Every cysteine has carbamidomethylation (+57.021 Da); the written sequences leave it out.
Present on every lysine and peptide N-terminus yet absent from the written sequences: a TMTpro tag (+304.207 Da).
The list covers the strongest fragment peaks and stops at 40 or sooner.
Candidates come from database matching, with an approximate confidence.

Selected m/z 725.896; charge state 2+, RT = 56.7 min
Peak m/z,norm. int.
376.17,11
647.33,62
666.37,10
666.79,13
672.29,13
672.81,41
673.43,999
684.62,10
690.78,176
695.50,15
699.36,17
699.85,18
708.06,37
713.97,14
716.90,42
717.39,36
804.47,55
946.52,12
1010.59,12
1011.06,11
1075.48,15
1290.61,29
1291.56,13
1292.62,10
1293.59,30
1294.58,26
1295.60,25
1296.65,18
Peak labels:
  647.33 y6
  804.47 b5
  716.90 parent-H2O^2
Leading candidate: AELADAVNSTR, very likely, 90%
Mods: only the fixed ones
Theoretical neutral mass: 1449.7748 Da
Backbone bonds with an ion: 1 of 10
Species: Streptomyces formicae
Order taken from the database: A1-D5, A6-R11

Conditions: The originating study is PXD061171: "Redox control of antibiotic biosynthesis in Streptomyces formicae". The sample originates from Streptomyces formicae. Experimental condition: material: whole-cell biomass; medium: SFM agar; time: 5 days growth. The sample was digested using trypsin. These are CID spectra acquired on Orbitrap Eclipse. Fragments were measured at unit resolution, so match them within 0.5 m/z.